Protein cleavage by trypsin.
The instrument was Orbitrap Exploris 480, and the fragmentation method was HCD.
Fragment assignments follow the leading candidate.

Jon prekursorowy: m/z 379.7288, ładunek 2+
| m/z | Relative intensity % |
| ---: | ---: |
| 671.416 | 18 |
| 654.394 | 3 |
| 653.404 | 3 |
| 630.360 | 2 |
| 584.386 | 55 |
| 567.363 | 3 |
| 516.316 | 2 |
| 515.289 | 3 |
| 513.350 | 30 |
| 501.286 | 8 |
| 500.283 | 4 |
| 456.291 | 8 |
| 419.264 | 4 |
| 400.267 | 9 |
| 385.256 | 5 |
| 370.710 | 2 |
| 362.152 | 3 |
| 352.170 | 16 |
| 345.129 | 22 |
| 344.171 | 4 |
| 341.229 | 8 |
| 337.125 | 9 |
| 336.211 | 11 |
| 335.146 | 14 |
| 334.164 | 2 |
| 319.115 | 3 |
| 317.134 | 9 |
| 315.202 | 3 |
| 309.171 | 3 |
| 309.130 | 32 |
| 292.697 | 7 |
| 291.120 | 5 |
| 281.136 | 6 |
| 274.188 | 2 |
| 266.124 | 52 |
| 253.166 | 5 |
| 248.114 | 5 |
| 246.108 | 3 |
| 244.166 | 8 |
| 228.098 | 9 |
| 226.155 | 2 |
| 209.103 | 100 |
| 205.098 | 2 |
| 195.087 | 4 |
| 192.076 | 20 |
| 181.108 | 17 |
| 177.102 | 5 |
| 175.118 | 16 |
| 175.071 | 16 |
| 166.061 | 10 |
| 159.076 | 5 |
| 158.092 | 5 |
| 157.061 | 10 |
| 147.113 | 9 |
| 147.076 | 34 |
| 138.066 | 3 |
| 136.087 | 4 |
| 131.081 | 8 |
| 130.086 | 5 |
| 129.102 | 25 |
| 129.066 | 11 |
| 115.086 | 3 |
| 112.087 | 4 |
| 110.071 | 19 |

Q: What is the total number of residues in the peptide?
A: The peptide has 7 residues.

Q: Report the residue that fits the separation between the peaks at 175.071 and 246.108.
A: It works out to 71.037, which fits alanine (A) (residue mass 71.037).

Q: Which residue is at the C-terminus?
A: The residue is lysine (K).

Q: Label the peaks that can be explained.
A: y(5) at 584.386 | a(2) at 147.076 | y(4) at 513.350 | y(1)-H2O at 129.102 | y(6) at 671.416 | b(2) at 175.071 | y(6)^2 at 336.211 | b(2)-H2O at 157.061 | y(1) at 147.113 | y(3) at 400.267 | b(3)-H2O at 228.098 | y(2) at 244.166 | internal ALR at 341.229 | y(5)^2 at 292.697 | y(1)-NH3 at 130.086 | Imm-R-NH3 at 112.087 | y(6)-H2O at 653.404 | y(6)-NH3 at 654.394 | y(5)-NH3 at 567.363 | b(3) at 246.108 | b(5) at 515.289 | y(2)-H2O at 226.155

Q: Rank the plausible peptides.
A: SSALRPK
P(correct): 0.99
Could also be: none close

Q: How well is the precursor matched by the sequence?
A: Calculated m/z: 379.7296; error: -2.1 ppm.